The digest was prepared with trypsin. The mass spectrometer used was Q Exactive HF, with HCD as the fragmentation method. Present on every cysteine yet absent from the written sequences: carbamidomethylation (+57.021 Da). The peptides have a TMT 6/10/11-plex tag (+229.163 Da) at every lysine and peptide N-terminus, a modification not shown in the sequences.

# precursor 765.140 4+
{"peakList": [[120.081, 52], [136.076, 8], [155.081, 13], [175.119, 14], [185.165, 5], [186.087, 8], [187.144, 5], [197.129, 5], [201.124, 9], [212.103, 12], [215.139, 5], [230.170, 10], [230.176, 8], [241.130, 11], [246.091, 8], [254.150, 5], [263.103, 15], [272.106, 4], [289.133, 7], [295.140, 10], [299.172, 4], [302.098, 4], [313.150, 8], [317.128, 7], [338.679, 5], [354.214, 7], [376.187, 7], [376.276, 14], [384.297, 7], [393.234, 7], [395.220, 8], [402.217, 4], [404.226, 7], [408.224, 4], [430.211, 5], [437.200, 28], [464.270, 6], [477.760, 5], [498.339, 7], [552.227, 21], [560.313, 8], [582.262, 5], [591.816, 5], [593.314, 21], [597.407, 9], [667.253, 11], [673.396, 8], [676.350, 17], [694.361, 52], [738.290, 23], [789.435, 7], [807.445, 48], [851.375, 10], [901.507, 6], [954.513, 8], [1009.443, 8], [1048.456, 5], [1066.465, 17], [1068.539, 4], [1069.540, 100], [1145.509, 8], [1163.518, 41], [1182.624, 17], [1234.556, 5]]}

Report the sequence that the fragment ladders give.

Precursor record: m/z 765.140 | charge 4+ | neutral mass 3056.531 Da.

Take water plus a proton (19.018) as the start and read the y series from the C-terminus:
y1 175.119: +156.101 = R
y3 437.200: +262.081 = a gap, perhaps D + F, or D + M(+15.99), or M + M
y4 552.227: +115.027 = D
y5 667.253: +115.026 = D
y6 738.290: +71.037 = A
y7 851.375: +113.085 = L/I
y9 1009.443: +158.068 = a gap, perhaps A + S, or G + T
y10 1066.465: +57.022 = G
y11 1163.518: +97.053 = P
y12 1234.556: +71.038 = A
Between the last y ion and the whole peptide (MH+): 1822.98 = an unassigned stretch

b series | from N-terminus | start H+ (1.007):
b1 393.234: +392.227 = Y with the terminal +229.16
b2 464.270: +71.036 = A
b3 593.314: +129.044 = E
b4 694.361: +101.047 = T
b5 807.445: +113.084 = L/I
b6 954.513: +147.068 = F
b7 1069.540: +115.027 = D
b8 1182.624: +113.084 = L/I

b 1182.624 plus y 1234.556 differs from the neutral mass plus two protons by 641.37 = an unassigned stretch

The steps fix YAETLFDL[gap 641.37]APG[gap 158.068]LADD[gap 262.081]R, where a mass stands for residues that they leave open. L stands for leucine or isoleucine, which have the same mass.

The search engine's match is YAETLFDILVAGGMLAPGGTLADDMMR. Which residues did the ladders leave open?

LVAGGML weighs 641.357, for the gap of 641.37.
GT weighs 158.069, for the gap of 158.068.
MM weighs 262.081, for the gap of 262.081.
Total: 3056.522 Da calculated, 3056.531 Da from the precursor.

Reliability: 0.99
Peak assignments:
imm(F): 120.081
imm(Y): 136.076
internal-PG: 155.081
y1: 175.119
internal-AGG: 186.087
internal-TL-CO: 187.144
internal-TL-H2O: 197.129
internal-PGG: 212.103
internal-TL: 215.139
cleaved tag: 230.170
internal-GGM: 246.091
internal-FD: 263.103
y2-NH3: 289.133
internal-ADD: 302.098
internal-PGGT: 313.150
internal-AGGM: 317.128
internal-LFD: 376.187
b1: 393.234
y3: 437.200
b2: 464.270
y4: 552.227
y11++: 582.262
b3: 593.314
y5: 667.253
b4-H2O: 676.350
b4: 694.361
y6: 738.290
b5-H2O: 789.435
b5: 807.445
y7: 851.375
b6: 954.513
y9: 1009.443
y10-H2O: 1048.456
y10: 1066.465
b7: 1069.540
y11-H2O: 1145.509
y11: 1163.518
b8: 1182.624
y12: 1234.556